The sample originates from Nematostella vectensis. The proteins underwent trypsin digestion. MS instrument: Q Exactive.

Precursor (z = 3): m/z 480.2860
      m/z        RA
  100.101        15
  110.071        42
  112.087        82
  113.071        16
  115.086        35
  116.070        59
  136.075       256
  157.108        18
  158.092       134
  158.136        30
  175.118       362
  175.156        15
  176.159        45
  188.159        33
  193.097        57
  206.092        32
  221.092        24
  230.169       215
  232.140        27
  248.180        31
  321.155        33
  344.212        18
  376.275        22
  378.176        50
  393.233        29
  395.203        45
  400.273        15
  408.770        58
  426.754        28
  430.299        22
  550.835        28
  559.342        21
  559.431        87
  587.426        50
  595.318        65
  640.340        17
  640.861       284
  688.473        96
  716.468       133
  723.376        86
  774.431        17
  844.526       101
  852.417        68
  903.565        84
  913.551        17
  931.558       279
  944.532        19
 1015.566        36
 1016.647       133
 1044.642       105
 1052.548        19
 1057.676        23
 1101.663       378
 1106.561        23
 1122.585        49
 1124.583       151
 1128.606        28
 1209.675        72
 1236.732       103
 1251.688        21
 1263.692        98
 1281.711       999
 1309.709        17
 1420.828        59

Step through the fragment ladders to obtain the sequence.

Converting the precursor at m/z 480.2860 (3+) to neutral mass gives 1437.836 Da.

Starting from water plus a proton (19.018), the y series reads from the C-terminus:
y1 175.118: +156.100 = R
y3 395.203: +220.085 = possibly G + Y (order not shown)
y5 595.318: +200.115 = possibly L/I + S, or T + V (order not shown)
y6 723.376: +128.058 = Q
y7 852.417: +129.041 = E
Final y -> MH+: 586.43 = K(+229.16) with the terminal +229.16

Stepping through the b ions from the N-terminus, beginning from a proton (1.007):
b1 587.426: +586.419 = K(+229.16) with the terminal +229.16
b2 716.468: +129.042 = E
b3 844.526: +128.058 = Q
b4 931.558: +87.032 = S
b5 1044.642: +113.084 = L/I
b6 1101.663: +57.021 = G
Gap between the last b ion and the whole peptide (MH+, less water): 319.17 = possibly R + Y (order not shown)

The complement of y 175.118 lies 163.07 from b 1101.663: Y

The peptide [+229.1629]-K[+229.1629]EQSIGYR is the match, with a theoretical mass of 1437.835 Da. These steps cannot tell L from I.

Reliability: 99%
Fragment annotation:
b(6): 1101.663
y(1): 175.118
b(4): 931.558
Imm-Y: 136.075
intact tag: 230.169
y(1)-NH3: 158.092
a(5): 1016.647
b(2): 716.468
b(5): 1044.642
b(3): 844.526
a(2): 688.473
a(1): 559.431
y(6): 723.376
a(4): 903.565
Imm-R-NH3: 112.087
y(7): 852.417
y(5): 595.318
int GY-CO: 193.097
y(3)-NH3: 378.176
b(1): 587.426
y(3): 395.203
y(2)-NH3: 321.155
int GY: 221.092
y(1)-H2O: 157.108
b(4)-H2O: 913.551